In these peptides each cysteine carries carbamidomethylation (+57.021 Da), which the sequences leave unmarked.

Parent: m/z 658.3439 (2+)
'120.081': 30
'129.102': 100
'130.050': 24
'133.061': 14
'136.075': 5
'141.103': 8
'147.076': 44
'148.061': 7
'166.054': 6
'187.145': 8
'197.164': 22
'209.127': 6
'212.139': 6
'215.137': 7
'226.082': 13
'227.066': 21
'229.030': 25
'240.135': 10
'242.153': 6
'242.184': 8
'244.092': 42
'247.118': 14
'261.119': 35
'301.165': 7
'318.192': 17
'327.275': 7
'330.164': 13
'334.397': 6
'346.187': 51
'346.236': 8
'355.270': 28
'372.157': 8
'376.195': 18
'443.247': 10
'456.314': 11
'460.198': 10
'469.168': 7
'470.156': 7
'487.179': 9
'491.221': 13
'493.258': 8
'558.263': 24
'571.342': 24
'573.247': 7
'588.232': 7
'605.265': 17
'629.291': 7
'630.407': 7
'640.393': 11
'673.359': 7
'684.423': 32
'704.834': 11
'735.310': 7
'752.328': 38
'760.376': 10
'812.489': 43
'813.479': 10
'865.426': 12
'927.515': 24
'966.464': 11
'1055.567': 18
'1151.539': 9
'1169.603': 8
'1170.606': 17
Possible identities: {"KLITDLQDQNQ": "almost certain, 99%"}
Modifications: none
Molecular formula: C55H94N16O21
Monoisotopic mass: 1314.6779 Da
Intensity explained: 37%
Cleavages seen: 9 of 10
Protein match: Kinesin-1 heavy chain (KIF5B, P33176)
Neutral mass: 1314.673 Da
Residues whose order the peaks leave open: K1-L2
Assigned peaks:
  147.08 y1
  812.49 b7
  244.09 y2-NH3
  261.12 y2
  684.42 b6
  355.27 b3
  130.05 y1-NH3
  927.52 b8
  571.34 b5
  1055.57 b9
  330.16 int ITD
  456.31 b4
  443.25 int LITD
  487.18 y4-NH3
  242.18 b2
  372.16 y3-NH3
  1169.60 b10
  327.28 a3

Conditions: Derived from Homo sapiens. The proteins had been digested by Lys-N. The fragmentation method was HCD, and the measurements were made on Orbitrap Eclipse.